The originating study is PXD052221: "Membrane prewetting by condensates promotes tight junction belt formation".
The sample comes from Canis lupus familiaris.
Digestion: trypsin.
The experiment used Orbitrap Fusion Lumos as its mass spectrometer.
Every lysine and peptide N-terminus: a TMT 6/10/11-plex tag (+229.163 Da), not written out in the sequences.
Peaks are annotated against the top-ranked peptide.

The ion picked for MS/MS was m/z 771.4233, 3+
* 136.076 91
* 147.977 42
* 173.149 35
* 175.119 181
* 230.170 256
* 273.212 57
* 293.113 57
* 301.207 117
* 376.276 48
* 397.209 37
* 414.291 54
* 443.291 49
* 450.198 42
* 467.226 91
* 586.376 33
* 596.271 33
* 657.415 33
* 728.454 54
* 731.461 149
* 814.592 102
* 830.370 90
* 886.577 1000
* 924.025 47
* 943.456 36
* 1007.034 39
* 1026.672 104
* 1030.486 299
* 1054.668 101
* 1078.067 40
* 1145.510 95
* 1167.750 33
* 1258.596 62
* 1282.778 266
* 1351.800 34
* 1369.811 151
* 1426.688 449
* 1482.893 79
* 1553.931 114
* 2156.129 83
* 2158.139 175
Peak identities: 175.12 -> y1 | 467.23 -> y3 | 596.27 -> y4 | 830.37 -> y6 | 943.46 -> y7 | 1030.49 -> y8 | 1145.51 -> y9 | 1258.60 -> y10 | 1426.69 -> y12 | 301.21 -> b1 | 414.29 -> b2 | 886.58 -> b4 | 1054.67 -> b6 | 1167.75 -> b7 | 1282.78 -> b8 | 1369.81 -> b9 | 1482.89 -> b10 | 1553.93 -> b11 | 450.20 -> y3-NH3 | 1351.80 -> b9-H2O | 273.21 -> a1 | 1026.67 -> a6 | 293.11 -> internal YE | 397.21 -> internal DPAL | 586.38 -> internal LKD | 136.08 -> Imm-Y | 230.17 -> tag ion
Best hit: ALKDPALDSLAYEYER (0.99)
Precursor error: +0.7 ppm
Intensity explained: 82%
Cleavages seen: 12 of 15
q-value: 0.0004
Stretches of unproven order: K3-D4, P5-A6, Y14-E15